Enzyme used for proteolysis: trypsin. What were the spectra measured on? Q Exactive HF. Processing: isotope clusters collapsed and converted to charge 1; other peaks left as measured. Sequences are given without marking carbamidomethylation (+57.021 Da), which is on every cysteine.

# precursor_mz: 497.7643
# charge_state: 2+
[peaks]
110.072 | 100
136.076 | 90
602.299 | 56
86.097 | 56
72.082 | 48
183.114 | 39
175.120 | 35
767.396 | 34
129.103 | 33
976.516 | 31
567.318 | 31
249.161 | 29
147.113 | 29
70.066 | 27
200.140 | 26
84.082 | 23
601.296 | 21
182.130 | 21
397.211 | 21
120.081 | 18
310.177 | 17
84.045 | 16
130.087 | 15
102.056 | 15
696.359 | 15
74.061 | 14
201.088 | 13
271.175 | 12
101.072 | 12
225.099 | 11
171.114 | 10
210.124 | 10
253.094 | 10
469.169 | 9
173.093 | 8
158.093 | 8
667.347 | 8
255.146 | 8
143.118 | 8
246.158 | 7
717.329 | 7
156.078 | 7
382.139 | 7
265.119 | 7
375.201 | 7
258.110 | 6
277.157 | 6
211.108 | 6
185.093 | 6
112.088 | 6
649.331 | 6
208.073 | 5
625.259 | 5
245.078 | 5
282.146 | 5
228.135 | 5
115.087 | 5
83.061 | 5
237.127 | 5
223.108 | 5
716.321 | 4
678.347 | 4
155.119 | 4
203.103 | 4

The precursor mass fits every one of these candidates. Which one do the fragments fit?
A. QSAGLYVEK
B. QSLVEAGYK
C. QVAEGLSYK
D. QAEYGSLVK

C fits best.

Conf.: near certain
Ion assignments: 72.082 (imm V) | 84.045 (imm E-H2O) | 84.082 (imm K-NH3) | 86.097 (imm L/I) | 101.072 (a1) | 102.056 (imm E) | 129.103 (y1-H2O) | 130.087 (y1-NH3) | 136.076 (imm Y) | 147.113 (y1) | 200.140 (a2) | 210.124 (b2-H2O) | 211.108 (b2-NH3) | 228.135 (b2) | 258.110 (int(AEG)) | 271.175 (a3) | 282.146 (b3-NH3) | 310.177 (y2) | 375.201 (y7-H2O^2) | 397.211 (y3) | 567.318 (y5) | 667.347 (b7-H2O) | 678.347 (y6-H2O) | 696.359 (y6) | 767.396 (y7)